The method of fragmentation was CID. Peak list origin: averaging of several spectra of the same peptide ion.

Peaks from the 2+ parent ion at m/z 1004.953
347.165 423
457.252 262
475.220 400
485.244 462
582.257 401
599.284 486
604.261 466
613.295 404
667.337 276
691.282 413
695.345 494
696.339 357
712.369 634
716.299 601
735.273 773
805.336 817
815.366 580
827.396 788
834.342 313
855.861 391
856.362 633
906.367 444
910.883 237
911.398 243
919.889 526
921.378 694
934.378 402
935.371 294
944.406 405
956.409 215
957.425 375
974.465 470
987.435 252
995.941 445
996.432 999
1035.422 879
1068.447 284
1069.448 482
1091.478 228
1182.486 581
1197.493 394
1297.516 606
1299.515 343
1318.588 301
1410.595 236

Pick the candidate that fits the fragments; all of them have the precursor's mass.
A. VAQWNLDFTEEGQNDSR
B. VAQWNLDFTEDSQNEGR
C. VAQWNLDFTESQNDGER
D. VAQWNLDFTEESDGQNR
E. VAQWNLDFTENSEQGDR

Candidate E: VAQWNLDFTENSEQGDR. Matched ions (b and y): 13 for A, 14 for B, 13 for C, 13 for D and 17 for E.

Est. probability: 0.99
Fragment assignments:
precursor-NH3^2	996.432
y9	1035.422
y7	805.336
b7	827.396
b6	712.369
y14^2 M+1	856.362
y11	1297.516
y10	1182.486
y15^2	919.889
b6-NH3	695.345
b5	599.284
b8	974.465
y5	604.261
b4	485.244
precursor-H2O^2	995.941
y3	347.165
y8	934.378
b5-NH3	582.257
y4	475.220
y14^2	855.861
b8-NH3	957.425
b6-NH3 M+1	696.339
b11	1318.588
y8 M+1	935.371
a4	457.252
y15-H2O^2 M+1	911.398
y15-H2O^2	910.883
y12	1410.595